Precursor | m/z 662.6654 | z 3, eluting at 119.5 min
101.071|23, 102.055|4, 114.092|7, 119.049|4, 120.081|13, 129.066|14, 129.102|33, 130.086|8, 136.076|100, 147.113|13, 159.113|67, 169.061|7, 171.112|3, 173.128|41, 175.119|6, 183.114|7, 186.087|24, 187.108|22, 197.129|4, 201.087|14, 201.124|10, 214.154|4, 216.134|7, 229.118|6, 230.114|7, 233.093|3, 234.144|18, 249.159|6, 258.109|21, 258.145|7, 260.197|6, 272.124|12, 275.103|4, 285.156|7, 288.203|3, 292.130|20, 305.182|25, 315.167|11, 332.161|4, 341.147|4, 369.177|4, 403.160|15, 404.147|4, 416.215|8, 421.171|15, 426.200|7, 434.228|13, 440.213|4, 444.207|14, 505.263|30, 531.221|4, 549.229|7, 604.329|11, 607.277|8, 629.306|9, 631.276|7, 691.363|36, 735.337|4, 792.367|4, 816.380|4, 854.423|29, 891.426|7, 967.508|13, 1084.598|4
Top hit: SVQEYQVGQLYSVAEASK (near certain)
PTMs: none | Formula: C87H136N22O31 | Matched intensity: 78%
Fragment ions: 147.113 is y1 | 234.144 is y2 | 305.182 is y3 | 434.228 is y4 | 505.263 is y5 | 604.329 is y6 | 691.363 is y7 | 854.423 is y8 | 967.508 is y9 | 187.108 is b2 | 315.167 is b3 | 444.207 is b4 | 607.277 is b5 | 735.337 is b6 | 891.426 is b8 | 129.102 is y1-H2O | 130.086 is y1-NH3 | 216.134 is y2-H2O | 416.215 is y4-H2O | 426.200 is b4-H2O | 816.380 is b7-H2O | 159.113 is a2 | 171.112 is internal VA | 186.087 is internal GQ | 201.087 is internal AE | 230.114 is internal QE-CO | 258.109 is internal QE | 258.145 is internal SVA | 272.124 is internal AEA | 285.156 is internal QVG | 292.130 is internal YQ | 403.160 is internal QEY-H2O | 421.171 is internal QEY | 549.229 is internal QEYQ | 101.071 is Q immonium | 102.055 is E immonium | 136.076 is Y immonium

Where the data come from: Source organism: Homo sapiens. The sample: strain: HUVEC (primary human umbilical vein endothelial cells); material: endothelial cells; extract: cytoplasmic protein fraction; treatment: untreated control; method: Q Exactive, data-dependent acquisition, label-free. Fragmentation by HCD.